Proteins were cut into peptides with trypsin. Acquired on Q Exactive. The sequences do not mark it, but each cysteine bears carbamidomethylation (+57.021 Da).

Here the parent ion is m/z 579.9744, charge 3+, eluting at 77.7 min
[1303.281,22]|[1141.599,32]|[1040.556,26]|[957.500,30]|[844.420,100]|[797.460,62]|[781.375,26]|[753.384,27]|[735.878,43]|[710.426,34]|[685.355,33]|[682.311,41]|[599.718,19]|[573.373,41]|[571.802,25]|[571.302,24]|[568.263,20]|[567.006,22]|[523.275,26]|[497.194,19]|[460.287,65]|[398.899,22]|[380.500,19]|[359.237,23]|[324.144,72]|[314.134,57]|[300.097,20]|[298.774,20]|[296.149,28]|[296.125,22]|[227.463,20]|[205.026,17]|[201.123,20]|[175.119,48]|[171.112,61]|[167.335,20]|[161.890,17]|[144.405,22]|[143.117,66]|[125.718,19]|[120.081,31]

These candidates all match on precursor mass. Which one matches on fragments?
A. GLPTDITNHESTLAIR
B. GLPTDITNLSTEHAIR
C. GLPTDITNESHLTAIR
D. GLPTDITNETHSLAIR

Option C. Matched b and y ions per candidate: 9 for A, 8 for B, 12 for C and 9 for D.

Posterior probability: 0.99
Interpreted peaks: 143.12 is a2, 171.11 is b2, 175.12 is y1, 296.13 is int PTD-H2O, 314.13 is int PTD, 359.24 is y3, 460.29 is y4, 523.28 is y14^3, 571.30 is y10^2, 571.80 is y10^2 13C, 573.37 is y5, 685.36 is y12^2, 710.43 is y6, 735.88 is y13^2, 797.46 is y7, 1040.56 is y9, 1141.60 is y10